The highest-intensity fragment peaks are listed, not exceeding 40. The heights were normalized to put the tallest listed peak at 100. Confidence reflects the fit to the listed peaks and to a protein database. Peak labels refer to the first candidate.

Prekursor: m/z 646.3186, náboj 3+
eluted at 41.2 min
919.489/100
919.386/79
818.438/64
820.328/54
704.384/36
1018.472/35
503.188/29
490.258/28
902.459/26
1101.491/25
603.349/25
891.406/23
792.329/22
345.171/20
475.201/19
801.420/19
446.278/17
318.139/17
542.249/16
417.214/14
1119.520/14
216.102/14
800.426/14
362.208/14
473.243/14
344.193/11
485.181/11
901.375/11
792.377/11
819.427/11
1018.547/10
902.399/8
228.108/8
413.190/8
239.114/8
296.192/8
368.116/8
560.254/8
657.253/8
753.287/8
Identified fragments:
362.208 → y3
490.258 → y4
603.349 → y5
704.384 → y6
818.438 → y7
919.489 → y8
1018.547 → y9
503.188 → b4
657.253 → b6
820.328 → b7
919.386 → b8
1018.472 → b9
1119.520 → b10
560.254 → b10(2+)
344.193 → y3-H2O
345.171 → y3-NH3
473.243 → y4-NH3
800.426 → y7-H2O
801.420 → y7-NH3
902.459 → y8-NH3
485.181 → b4-H2O
901.375 → b8-H2O
1101.491 → b10-H2O
792.329 → a7
417.214 → internal-PGYV
Best match: YDSHPGYVVTNTLQQSK
Match confidence: 0.99
Formula: C85H129N23O29; Monoisotopic mass: 1935.9327 Da; Share of listed intensity explained: 79%

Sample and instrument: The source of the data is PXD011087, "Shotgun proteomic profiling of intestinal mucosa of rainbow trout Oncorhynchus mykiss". Sample: Oncorhynchus mykiss. Experimental condition: material: posterior intestinal mucosa; treatment: Yersinia ruckeri biotype 1 (CSF007-82) bath exposure; time: 3 days post exposure; extract: FASP tryptic digest. Proteins were digested with trypsin. Measured on TripleTOF 5600.